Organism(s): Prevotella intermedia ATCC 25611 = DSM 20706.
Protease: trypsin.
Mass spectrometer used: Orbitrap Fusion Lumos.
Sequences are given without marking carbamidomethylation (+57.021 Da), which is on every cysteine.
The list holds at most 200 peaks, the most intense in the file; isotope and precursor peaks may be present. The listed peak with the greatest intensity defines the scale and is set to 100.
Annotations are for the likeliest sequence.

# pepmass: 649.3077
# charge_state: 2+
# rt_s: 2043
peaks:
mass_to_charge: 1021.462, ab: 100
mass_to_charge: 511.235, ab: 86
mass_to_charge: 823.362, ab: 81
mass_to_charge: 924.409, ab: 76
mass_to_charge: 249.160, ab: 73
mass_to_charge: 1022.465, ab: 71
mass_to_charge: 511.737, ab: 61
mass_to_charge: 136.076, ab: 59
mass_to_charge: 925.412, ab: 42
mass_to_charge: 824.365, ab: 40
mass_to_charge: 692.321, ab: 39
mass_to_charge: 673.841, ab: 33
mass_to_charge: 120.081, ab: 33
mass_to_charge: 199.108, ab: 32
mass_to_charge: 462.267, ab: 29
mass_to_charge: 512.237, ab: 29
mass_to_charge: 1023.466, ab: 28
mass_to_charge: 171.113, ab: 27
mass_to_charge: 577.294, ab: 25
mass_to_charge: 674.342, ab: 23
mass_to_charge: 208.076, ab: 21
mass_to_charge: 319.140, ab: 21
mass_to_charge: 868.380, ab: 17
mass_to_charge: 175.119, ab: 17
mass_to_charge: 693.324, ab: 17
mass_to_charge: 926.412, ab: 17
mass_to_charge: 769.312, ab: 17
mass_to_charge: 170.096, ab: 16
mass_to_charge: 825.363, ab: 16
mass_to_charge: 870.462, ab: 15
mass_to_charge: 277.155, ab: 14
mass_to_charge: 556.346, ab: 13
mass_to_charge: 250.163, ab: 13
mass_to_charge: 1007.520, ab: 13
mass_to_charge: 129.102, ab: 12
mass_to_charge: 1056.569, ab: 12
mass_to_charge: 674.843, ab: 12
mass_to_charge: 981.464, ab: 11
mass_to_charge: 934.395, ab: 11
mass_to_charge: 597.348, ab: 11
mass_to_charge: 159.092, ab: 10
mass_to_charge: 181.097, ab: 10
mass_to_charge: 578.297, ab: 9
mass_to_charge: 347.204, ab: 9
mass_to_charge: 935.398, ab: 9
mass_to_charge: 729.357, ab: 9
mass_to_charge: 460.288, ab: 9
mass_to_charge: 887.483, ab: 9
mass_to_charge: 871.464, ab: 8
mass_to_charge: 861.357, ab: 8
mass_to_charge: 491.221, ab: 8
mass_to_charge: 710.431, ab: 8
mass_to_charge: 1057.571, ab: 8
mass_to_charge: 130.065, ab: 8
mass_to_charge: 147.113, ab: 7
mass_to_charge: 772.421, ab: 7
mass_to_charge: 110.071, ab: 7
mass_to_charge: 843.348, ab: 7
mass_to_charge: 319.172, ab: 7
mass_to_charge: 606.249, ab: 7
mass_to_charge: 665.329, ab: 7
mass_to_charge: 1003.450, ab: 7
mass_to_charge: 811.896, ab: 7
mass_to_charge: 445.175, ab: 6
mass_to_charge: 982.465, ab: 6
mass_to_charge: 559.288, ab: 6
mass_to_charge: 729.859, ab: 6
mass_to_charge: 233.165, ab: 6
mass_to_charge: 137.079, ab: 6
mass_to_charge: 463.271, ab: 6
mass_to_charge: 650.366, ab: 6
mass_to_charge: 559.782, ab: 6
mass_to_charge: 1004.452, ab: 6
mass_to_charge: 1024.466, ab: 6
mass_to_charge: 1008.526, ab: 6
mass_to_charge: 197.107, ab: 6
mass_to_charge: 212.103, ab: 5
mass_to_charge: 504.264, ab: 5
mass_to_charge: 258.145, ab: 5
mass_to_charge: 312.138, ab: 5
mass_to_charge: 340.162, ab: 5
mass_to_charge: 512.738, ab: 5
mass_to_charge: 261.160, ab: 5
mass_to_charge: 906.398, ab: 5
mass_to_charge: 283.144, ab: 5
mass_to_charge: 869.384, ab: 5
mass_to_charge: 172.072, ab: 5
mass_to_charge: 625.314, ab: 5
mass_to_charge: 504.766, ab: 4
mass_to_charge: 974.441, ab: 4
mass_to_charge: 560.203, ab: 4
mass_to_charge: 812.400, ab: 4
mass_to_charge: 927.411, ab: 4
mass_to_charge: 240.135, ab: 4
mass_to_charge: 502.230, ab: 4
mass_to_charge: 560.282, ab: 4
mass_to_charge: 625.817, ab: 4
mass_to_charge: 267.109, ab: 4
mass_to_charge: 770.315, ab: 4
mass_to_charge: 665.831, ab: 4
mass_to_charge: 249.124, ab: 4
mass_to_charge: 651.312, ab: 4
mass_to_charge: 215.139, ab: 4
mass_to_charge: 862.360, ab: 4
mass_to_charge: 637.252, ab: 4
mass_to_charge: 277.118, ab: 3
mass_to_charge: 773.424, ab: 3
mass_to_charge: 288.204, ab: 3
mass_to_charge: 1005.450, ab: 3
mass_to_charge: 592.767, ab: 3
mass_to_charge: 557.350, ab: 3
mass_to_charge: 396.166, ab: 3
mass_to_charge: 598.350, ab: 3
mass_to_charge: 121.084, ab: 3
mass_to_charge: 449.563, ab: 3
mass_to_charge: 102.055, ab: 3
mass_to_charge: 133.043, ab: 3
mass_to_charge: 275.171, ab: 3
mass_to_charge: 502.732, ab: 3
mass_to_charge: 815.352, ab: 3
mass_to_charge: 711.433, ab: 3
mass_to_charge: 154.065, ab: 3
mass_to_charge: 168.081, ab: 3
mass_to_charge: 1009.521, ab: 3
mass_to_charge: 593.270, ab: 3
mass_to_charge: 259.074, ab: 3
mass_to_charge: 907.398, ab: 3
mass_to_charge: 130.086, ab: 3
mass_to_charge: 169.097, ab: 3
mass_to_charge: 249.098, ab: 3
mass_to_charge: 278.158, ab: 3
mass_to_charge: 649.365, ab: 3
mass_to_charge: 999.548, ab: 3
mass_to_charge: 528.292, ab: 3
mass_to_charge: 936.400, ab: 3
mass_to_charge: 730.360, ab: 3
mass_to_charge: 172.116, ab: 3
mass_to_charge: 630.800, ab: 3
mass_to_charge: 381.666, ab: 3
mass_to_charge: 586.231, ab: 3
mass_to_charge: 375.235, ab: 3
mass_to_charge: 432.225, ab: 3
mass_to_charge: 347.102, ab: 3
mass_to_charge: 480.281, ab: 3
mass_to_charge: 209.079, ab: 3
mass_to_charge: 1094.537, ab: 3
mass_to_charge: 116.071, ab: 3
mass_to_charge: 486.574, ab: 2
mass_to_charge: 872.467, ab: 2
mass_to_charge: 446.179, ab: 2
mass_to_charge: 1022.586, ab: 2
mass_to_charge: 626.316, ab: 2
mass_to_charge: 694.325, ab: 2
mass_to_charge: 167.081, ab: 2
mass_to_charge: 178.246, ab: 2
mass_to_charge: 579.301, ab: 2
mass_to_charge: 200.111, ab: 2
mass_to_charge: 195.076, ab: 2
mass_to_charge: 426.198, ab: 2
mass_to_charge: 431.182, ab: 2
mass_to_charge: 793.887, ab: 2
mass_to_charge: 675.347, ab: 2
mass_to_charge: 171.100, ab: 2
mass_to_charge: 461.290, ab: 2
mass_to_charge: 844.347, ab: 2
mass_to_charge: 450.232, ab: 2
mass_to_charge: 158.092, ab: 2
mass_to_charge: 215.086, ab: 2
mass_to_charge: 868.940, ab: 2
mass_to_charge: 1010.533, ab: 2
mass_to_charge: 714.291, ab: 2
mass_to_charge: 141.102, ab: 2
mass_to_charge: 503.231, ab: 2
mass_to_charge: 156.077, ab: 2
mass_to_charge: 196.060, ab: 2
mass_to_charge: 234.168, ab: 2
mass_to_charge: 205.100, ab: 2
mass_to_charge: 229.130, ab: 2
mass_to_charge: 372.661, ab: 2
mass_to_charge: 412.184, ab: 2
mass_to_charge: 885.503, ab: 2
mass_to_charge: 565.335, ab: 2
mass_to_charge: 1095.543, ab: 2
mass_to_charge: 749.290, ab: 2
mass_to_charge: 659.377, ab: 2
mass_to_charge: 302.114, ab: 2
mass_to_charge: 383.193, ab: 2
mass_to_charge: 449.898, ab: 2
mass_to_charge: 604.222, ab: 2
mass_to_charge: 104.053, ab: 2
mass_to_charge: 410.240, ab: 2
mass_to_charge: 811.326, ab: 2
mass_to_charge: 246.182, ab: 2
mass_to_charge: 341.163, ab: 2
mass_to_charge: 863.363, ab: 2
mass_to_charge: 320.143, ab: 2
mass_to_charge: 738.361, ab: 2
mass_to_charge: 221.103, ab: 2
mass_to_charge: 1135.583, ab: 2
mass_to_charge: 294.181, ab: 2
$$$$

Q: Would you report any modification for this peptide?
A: No, none to report.

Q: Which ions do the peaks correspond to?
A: 175.12 is y1, 288.20 is y2, 375.24 is y3, 462.27 is y4, 577.29 is y5, 692.32 is y6, 823.36 is y7, 412.18 is y7^2, 924.41 is y8, 1021.46 is y9, 511.24 is y9^2, 592.77 is y10^2, 277.16 is b2, 158.09 is y1-NH3, 559.29 is y5-H2O, 906.40 is y8-H2O, 1003.45 is y9-H2O, 502.23 is y9-H2O^2, 249.16 is a2, 171.11 is int PT-CO, 181.10 is int PT-H2O, 199.11 is int PT, 445.18 is int PTMD, 560.20 is int PTMDD, 104.05 is immonium M, 136.08 is immonium Y, 137.08 is immonium Y isotope, 172.12 is int PT-CO isotope, 200.11 is int PT isotope, 250.16 is a2 isotope, 278.16 is b2 isotope, 446.18 is int PTMD isotope, 463.27 is y4 isotope, 502.73 is y9-H2O^2 isotope, 503.23 is y9-H2O^2 2nd isotope, 511.74 is y9^2 isotope, 512.24 is y9^2 2nd isotope, 512.74 is y9^2 3rd isotope, 578.30 is y5 isotope, 579.30 is y5 2nd isotope, 593.27 is y10^2 isotope, 693.32 is y6 isotope, 694.33 is y6 2nd isotope, 824.37 is y7 isotope, 825.36 is y7 2nd isotope, 907.40 is y8-H2O isotope, 925.41 is y8 isotope, 926.41 is y8 2nd isotope, 927.41 is y8 3rd isotope, 1004.45 is y9-H2O isotope, 1005.45 is y9-H2O 2nd isotope, 1022.47 is y9 isotope, 1023.47 is y9 2nd isotope, 1024.47 is y9 3rd isotope

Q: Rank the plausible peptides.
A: LYPTMDDSSLR
Conf.: very high
Likely also present: EKGECWAIFEPNQHCIHITAR, 4+, precursor 649.81. Ions: 258.15 is b2, 347.20 is y3, 460.29 is y4, 597.35 is y5, 710.43 is y6, 861.36 is b7, 870.46 is y7, 974.44 is b8, 1007.52 is y8, 1135.58 is y9